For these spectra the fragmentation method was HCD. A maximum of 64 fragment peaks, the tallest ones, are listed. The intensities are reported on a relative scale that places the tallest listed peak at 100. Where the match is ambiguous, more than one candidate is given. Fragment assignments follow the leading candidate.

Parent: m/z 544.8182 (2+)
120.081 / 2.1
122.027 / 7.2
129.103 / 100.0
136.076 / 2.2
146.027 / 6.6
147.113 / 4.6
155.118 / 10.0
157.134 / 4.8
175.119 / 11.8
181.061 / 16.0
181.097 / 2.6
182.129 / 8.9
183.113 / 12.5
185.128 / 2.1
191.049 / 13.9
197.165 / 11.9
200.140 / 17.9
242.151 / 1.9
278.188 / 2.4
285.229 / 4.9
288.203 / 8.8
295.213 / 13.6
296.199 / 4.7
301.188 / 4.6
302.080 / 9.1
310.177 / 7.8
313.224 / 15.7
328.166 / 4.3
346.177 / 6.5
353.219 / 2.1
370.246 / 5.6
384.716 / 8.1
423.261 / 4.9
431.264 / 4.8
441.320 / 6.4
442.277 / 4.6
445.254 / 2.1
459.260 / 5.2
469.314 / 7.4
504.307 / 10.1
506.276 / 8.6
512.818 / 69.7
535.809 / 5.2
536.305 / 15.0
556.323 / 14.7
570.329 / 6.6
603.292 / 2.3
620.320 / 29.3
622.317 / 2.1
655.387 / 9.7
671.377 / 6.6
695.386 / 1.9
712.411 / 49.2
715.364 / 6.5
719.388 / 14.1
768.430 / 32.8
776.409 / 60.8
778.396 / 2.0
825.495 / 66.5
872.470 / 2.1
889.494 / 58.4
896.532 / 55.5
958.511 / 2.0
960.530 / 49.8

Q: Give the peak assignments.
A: 175.12 (y1); 288.20 (y2); 506.28 (y4); 620.32 (y5); 719.39 (y6); 776.41 (y7); 889.49 (y8); 445.25 (y8^2); 960.53 (y9); 200.14 (b2); 313.22 (b3); 370.25 (b4); 469.31 (b5); 442.28 (y4-64); 556.32 (y5-64); 603.29 (y5-17); 655.39 (y6-64); 712.41 (y7-64); 825.50 (y8-64); 872.47 (y8-17); 896.53 (y9-64); 182.13 (b2-18); 183.11 (b2-17); 295.21 (b3-18); 296.20 (b3-17); 353.22 (b4-17); 285.23 (a3); 441.32 (a5); 512.82 (precursor-64^2); 535.81 (precursor-18^2); 536.31 (precursor-17^2); 242.15 (internal-ALG)

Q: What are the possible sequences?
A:
1. KALGVNAM[Oxidation]LR (99%)

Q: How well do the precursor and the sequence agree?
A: Calculated m/z: 544.8159; error: +4.3 ppm.